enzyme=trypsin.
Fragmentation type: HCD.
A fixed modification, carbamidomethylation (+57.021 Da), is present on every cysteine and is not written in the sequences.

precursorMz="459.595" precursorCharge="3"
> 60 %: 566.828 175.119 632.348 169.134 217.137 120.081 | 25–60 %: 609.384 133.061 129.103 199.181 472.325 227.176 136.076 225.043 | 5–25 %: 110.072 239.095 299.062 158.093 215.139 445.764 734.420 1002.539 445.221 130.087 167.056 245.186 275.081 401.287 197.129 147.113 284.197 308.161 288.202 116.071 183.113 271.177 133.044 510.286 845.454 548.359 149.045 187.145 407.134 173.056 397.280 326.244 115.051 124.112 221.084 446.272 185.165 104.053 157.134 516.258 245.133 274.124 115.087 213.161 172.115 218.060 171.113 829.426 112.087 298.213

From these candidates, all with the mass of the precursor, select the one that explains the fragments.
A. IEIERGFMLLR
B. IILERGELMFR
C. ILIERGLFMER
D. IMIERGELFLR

IMIERGELFLR, candidate D.

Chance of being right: 0.98
Annotated peaks: 175.119 y1, 288.202 y2, 548.359 y4, 734.420 y6, 445.764 y7^2, 510.286 y8^2, 566.828 y9^2, 632.348 y10^2, 245.133 b2, 829.426 b7, 158.093 y1-17, 271.177 y2-17, 1002.539 y8-17, 217.137 a2, 104.053 immonium M, 112.087 immonium R-17, 120.081 immonium F